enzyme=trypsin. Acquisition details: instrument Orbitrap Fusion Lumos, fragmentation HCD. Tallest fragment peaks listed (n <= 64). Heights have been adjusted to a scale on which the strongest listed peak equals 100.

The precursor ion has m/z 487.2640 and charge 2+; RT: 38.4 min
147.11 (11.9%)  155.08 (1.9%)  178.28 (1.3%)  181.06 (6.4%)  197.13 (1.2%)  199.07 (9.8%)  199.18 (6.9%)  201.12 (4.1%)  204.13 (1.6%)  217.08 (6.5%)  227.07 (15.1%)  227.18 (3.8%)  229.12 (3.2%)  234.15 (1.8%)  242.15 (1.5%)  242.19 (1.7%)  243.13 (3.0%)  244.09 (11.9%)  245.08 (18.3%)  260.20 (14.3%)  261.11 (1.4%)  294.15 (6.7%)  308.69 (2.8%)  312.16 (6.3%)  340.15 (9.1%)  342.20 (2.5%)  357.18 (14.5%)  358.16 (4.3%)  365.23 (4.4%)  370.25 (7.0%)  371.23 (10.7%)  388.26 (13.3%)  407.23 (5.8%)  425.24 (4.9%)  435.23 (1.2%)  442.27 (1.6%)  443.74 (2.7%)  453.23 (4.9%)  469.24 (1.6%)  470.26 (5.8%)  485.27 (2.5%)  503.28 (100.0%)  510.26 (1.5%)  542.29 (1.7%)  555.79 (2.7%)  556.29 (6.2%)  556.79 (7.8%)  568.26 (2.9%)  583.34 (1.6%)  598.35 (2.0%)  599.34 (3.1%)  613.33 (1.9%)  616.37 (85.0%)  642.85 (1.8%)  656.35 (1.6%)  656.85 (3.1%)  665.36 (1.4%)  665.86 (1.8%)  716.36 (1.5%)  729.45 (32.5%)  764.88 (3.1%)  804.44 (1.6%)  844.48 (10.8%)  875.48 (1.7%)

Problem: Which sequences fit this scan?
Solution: EDLLDQLK 0.99

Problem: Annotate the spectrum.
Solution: 147.11: y1, 260.20: y2, 388.26: y3, 503.28: y4, 616.37: y5, 308.69: y5^2+, 729.45: y6, 365.23: y6^2+, 844.48: y7, 245.08: b2, 358.16: b3, 242.19: y2-18, 370.25: y3-18, 371.23: y3-17, 485.27: y4-18, 598.35: y5-18, 599.34: y5-17, 227.07: b2-18, 340.15: b3-18, 453.23: b4-18, 568.26: b5-18, 217.08: a2, 199.18: LL-28 internal, 201.12: DL-28 internal, 227.18: LL internal, 229.12: DL internal, 242.15: QL internal, 244.09: DQ internal, 342.20: DLL internal, 357.18: LDQ internal, 470.26: LLDQ internal

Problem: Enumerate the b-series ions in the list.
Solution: b2 and b3.

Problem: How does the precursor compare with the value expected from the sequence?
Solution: The m/z calculates to 487.2637, so the error is +0.7 ppm.